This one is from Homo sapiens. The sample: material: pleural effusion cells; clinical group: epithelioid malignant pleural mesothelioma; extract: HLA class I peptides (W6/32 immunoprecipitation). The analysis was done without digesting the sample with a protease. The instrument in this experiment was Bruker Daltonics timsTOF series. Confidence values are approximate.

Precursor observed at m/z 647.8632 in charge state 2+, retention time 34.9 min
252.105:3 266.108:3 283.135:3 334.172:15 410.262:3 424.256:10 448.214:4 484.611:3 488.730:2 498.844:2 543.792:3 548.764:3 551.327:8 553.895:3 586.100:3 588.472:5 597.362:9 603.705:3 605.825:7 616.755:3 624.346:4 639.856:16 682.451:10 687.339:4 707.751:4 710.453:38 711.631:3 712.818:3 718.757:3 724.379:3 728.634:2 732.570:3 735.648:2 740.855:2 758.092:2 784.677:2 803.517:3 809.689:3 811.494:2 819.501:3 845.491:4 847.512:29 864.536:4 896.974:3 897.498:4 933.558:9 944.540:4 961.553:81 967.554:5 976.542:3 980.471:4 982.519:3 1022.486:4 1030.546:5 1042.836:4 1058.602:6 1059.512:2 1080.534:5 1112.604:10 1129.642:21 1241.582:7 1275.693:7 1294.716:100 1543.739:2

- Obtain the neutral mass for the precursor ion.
  1293.712 Da, calculated as (m/z − 1.00728) × 2.

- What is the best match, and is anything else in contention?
  VRVELLHNPAF 0.99

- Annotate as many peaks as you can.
  HN internal: 252.105
NPA internal: 283.135
y3: 334.172
b7++: 424.256
y4: 448.214
b5: 597.362
a6: 682.451
b6: 710.453
b7: 847.512
a8: 933.558
b8-NH3: 944.540
b8: 961.553
b9: 1058.602
b10-NH3: 1112.604
b10: 1129.642
p: 1294.716

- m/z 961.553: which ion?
  Peak at m/z 961.553, assigned b8: the first 8 residues (VRVELLHN), charge 1+.

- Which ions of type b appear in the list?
  b5, b6, b7, b8, b9 and b10.

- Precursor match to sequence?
  Compared with the calculated m/z (647.8670), the error amounts to -5.8 ppm.